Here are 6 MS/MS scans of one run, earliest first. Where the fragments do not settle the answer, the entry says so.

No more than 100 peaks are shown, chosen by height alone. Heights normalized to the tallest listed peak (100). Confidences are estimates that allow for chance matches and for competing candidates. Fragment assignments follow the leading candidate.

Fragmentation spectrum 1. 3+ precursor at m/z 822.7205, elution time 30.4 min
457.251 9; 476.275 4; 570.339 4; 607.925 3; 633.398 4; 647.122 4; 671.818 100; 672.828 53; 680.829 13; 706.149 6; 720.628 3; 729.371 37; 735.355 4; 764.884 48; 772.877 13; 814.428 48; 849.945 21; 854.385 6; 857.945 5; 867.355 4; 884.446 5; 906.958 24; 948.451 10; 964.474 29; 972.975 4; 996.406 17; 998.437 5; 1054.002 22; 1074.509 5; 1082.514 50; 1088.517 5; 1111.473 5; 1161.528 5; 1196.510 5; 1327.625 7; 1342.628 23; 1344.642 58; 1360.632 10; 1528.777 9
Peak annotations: none
Possible peptides: no peptide assigned

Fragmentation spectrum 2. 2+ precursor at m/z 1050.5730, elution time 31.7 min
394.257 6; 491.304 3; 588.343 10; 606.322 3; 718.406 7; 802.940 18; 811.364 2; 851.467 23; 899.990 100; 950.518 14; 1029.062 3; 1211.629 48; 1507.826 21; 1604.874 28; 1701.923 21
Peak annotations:
491.30 internal PPPAK
606.32 y11^2
718.41 y6
802.94 y15^2
851.47 y16^2
899.99 y17^2
950.52 y18^2
1211.63 y11
1507.83 y14
1604.87 y15
1701.92 y16
Possible peptides:
* TVTPPPPAKPPSPDITITDR 90%
Cleavages seen: 7 of 19

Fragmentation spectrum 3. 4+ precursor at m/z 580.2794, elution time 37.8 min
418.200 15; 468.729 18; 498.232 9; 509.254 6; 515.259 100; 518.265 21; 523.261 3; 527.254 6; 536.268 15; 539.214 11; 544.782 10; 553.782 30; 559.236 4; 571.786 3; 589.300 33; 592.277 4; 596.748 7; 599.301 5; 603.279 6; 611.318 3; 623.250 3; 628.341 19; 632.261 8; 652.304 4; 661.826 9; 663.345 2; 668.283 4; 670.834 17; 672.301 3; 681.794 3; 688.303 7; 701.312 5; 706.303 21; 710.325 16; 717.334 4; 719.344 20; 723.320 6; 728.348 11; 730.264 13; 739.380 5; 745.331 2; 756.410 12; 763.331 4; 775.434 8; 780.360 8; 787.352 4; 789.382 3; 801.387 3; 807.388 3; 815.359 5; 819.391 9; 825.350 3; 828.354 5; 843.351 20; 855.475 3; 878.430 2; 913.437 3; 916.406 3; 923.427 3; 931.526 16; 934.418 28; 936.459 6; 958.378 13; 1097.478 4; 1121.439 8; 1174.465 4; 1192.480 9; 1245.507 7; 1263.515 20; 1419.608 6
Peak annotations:
498.23 y5-17
515.26 y5
596.75 b10^2
611.32 y6-17
623.25 b11-18^2
628.34 y6
632.26 b11^2
681.79 b12^2
723.32 b13-18^2
730.26 b6
739.38 y7-17
756.41 y7
815.36 a7
843.35 b7
855.48 y8
936.46 y18-18^2
958.38 b8
1121.44 b9
1174.47 b10-18
1192.48 b10
1245.51 b11-18
1263.52 b11
Possible peptides:
* FKEEDGIDYAAVTVQLPGGER + an aluminium ion in place of three protons (+23.958 Da) (site open) 90%

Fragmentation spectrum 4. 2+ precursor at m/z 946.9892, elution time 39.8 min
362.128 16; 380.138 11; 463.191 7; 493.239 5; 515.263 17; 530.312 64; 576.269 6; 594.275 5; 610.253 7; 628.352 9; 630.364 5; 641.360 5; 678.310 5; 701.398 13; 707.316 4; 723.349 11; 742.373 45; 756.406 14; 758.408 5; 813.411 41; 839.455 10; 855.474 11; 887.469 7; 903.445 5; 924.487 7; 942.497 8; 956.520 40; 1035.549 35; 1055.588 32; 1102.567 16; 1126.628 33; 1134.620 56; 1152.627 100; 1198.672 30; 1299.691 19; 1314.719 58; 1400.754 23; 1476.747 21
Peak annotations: none
Possible peptides: unassigned

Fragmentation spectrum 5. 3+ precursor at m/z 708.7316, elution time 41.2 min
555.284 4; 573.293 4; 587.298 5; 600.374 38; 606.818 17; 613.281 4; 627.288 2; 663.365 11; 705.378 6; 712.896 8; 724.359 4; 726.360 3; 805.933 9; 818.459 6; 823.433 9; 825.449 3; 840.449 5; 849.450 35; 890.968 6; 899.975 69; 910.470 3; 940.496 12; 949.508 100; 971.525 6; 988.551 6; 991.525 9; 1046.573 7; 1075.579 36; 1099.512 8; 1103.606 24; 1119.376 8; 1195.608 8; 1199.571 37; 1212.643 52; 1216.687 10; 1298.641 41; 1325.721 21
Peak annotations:
600.37 y6
606.82 y11^2
663.37 y12^2
712.90 y13^2
805.93 y15^2
840.45 y16-18^2
849.45 y16^2
890.97 y17-18^2
899.98 y17^2
940.50 y18-18^2
949.51 y18^2
971.53 y9-17
988.55 y9
1075.58 y10
1195.61 y11-17
1212.64 y11
1325.72 y12
Possible peptides:
* IIVTSADVLHSW[Dioxidation]AVPSLGVK 85%
* another sequence or form 15%
Cleavages seen: 10 of 19 | Source protein: Cytochrome c oxidase subunit 2 (COX2, P93285)

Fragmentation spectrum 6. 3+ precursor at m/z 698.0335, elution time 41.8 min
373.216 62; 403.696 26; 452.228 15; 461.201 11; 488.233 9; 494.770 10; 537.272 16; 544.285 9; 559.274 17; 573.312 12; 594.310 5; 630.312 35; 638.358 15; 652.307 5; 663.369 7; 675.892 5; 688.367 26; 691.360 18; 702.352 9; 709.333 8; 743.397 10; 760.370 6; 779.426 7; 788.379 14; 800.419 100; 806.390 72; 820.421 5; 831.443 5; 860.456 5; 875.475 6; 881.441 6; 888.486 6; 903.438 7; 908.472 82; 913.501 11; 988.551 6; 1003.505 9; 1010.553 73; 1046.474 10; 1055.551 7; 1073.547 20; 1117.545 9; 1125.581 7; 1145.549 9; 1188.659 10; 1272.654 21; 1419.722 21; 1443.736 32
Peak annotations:
488.23 y4
559.27 y5
630.31 y6
691.36 internal PGGK[Carbamidomethyl]FF
743.40 y7
800.42 y8
831.44 y15^2
908.47 y17^2
913.50 y9
1010.55 y10
1125.58 y11
1272.65 y12
1419.72 y13
Possible peptides:
* LYPGGK[Carbamidomethyl]FFDPLGLAADPEK 70%
* another sequence or form 30%

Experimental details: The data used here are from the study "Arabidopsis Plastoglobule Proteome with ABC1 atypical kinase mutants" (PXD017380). The sample material stems from Arabidopsis thaliana. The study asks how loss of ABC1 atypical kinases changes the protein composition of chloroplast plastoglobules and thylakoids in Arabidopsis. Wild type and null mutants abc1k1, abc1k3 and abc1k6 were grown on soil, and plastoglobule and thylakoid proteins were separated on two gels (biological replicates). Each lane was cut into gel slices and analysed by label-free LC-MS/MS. Experimental condition: strain: Col-0; time: 2.5 weeks growth; medium: soil, 16 hour photoperiod. Cleavage enzyme: trypsin. Acquisition was done on Q Exactive.